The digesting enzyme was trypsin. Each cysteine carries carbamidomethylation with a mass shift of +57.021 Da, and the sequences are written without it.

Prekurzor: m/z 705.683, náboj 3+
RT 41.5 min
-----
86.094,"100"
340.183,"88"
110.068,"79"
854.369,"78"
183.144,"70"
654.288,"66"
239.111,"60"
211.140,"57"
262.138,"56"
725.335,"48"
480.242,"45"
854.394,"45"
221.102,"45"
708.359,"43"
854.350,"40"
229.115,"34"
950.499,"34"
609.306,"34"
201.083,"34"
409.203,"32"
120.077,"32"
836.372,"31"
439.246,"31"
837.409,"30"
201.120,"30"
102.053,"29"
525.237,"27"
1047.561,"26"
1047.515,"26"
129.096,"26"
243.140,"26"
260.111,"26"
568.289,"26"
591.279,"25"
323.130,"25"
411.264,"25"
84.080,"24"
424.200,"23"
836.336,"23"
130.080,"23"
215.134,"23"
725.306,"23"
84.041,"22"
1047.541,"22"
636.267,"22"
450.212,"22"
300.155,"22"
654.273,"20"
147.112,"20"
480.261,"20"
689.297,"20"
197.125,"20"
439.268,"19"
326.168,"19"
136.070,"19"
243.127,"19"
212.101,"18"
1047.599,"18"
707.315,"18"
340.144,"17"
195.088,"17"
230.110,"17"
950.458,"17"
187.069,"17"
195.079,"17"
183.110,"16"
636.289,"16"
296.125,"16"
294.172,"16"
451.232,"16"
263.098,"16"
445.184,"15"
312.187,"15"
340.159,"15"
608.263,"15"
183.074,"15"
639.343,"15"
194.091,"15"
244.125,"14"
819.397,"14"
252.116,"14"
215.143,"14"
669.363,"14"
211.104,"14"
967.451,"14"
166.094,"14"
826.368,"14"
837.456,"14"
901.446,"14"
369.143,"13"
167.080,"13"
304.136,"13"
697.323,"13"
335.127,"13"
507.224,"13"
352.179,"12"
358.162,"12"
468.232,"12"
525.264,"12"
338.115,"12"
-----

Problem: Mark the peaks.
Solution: 84.080 [immonium K-NH3] | 86.094 [immonium L/I] | 102.053 [immonium E] | 110.068 [a1] | 147.112 [y1] | 221.102 [b2-H2O] | 239.111 [b2] | 244.125 [y2-H2O] | 262.138 [y2] | 300.155 [internal VEA] | 340.159 [b3] | 340.183 [internal PLE] | 358.162 [internal EVE] | 409.203 [y3] | 450.212 [b4-H2O] | 468.232 [b4] | 480.242 [y4] | 507.224 [b5-H2O] | 525.237 [b5] | 591.279 [y5-H2O] | 609.306 [y5] | 636.267 [b6-H2O] | 639.343 [internal PLEVEA] | 654.288 [b6] | 697.323 [a7] | 707.315 [b7-H2O] | 708.359 [y6] | 725.335 [b7] | 819.397 [y7-H2O] | 826.368 [a8] | 836.336 [b8-H2O] | 837.409 [y7] | 854.369 [b8] | 950.458 [b9-NH3] | 950.499 [y8] | 967.451 [b9] | 1047.541 [y9]

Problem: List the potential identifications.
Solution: HTTQGEAEITPLEVEAFDK
Est. probability: 0.99